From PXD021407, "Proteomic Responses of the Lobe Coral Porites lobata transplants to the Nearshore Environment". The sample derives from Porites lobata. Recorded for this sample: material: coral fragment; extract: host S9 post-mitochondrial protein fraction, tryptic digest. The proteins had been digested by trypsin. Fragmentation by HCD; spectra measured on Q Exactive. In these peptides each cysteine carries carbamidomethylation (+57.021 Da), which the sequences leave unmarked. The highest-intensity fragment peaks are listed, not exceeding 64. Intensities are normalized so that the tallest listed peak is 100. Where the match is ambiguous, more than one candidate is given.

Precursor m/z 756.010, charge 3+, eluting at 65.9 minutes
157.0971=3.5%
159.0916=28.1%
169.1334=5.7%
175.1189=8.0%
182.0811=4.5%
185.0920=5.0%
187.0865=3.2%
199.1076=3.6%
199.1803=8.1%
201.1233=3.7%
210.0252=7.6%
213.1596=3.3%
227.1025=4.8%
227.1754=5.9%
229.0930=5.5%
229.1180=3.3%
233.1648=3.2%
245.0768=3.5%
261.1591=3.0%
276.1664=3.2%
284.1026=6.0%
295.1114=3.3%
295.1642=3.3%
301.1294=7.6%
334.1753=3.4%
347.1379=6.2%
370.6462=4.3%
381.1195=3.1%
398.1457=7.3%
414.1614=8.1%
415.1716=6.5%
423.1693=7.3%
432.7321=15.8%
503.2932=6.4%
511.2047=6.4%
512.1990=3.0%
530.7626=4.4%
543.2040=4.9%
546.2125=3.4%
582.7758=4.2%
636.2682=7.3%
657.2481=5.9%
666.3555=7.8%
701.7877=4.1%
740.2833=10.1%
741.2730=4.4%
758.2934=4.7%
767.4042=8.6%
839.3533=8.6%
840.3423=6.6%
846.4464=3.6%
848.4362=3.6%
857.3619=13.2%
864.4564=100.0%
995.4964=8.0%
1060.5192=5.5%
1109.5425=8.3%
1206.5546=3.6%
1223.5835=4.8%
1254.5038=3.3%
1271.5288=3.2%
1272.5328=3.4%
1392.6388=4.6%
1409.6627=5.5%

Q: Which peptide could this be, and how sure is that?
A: PSGGDENTVWNNMPTYNLTR
Confidence: very strong

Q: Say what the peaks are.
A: 175.1189 is y1, 276.1664 is y2, 503.2932 is y4, 666.3555 is y5, 767.4042 is y6, 864.4564 is y7, 432.7321 is y7(2+), 995.4964 is y8, 1109.5425 is y9, 1223.5835 is y10, 1409.6627 is y11, 185.0920 is b2, 414.1614 is b5, 543.2040 is b6, 657.2481 is b7, 758.2934 is b8, 857.3619 is b9, 1271.5288 is b12, 846.4464 is y7-H2O, 1206.5546 is y10-NH3, 1392.6388 is y11-NH3, 740.2833 is b8-H2O, 741.2730 is b8-NH3, 839.3533 is b9-H2O, 840.3423 is b9-NH3, 1254.5038 is b12-NH3, 157.0971 is a2, 199.1076 is internal PT, 201.1233 is internal TV, 229.0930 is internal NN, 245.0768 is internal DE, 301.1294 is internal WN, 415.1716 is internal WNN, 546.2125 is internal WNNM, 159.0916 is immonium W, 1272.5328 is b12 isotope